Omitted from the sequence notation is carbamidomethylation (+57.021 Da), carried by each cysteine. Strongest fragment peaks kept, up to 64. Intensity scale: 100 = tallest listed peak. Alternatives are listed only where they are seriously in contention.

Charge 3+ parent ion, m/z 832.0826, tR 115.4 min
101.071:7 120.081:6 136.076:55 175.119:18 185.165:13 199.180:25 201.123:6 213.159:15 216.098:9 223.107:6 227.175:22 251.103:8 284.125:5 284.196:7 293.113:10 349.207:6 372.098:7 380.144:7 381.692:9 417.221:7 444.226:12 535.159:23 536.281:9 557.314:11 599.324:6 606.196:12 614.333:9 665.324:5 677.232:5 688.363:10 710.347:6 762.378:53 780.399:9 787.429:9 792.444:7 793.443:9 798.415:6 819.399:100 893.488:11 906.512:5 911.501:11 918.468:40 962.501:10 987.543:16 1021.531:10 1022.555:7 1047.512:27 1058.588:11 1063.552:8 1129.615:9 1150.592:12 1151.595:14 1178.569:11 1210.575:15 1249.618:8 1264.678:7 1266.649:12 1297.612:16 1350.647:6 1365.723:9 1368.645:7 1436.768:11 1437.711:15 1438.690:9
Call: IVACLGPSISQASYEVGPEFVDR
Certainty: firm, 99%
Modifications: only the fixed ones
Monoisotopic mass: 2493.2210 Da
Error: +2.0 ppm
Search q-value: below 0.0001
Order taken from the database: I1-V2, P7-S8, S10-Q11, F20-D22
Explained peaks:
101.071 7 immonium Q
120.081 6 immonium F
136.076 55 immonium Y
175.119 18 y1
185.165 13 a2
199.180 25 unassigned
201.123 6 int(SI)
213.159 15 b2
216.098 9 int(SQ)
223.107 6 int(SY-CO)
227.175 22 unassigned
251.103 8 int(SY)
284.125 5 int(GPE)
284.196 7 b3
293.113 10 int(YE)
349.207 6 unassigned
372.098 7 unassigned
380.144 7 int(SYE)
381.692 9 y6^2
417.221 7 unassigned
444.226 12 b4
535.159 23 unassigned
536.281 9 y4
557.314 11 b5
599.324 6 unassigned
606.196 12 unassigned
614.333 9 b6
665.324 5 y5
677.232 5 unassigned
688.363 10 unassigned
710.347 6 unassigned
762.378 53 y6
780.399 9 b8-H2O
787.429 9 unassigned
792.444 7 unassigned
793.443 9 unassigned
798.415 6 b8
819.399 100 y7
893.488 11 b9-H2O
906.512 5 unassigned
911.501 11 b9
918.468 40 y8
962.501 10 unassigned
987.543 16 unassigned
1021.531 10 unassigned
1022.555 7 unassigned
1047.512 27 y9
1058.588 11 unassigned
1063.552 8 unassigned
1129.615 9 unassigned
1150.592 12 unassigned
1151.595 14 unassigned
1178.569 11 unassigned
1210.575 15 y10
1249.618 8 unassigned
1264.678 7 unassigned
1266.649 12 b13-H2O
1297.612 16 y11
1350.647 6 y12-H2O
1365.723 9 unassigned
1368.645 7 y12
1436.768 11 unassigned
1437.711 15 unassigned
1438.690 9 unassigned

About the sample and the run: The digestion used trypsin. Acquisition details: instrument Orbitrap Exploris 480, fragmentation HCD.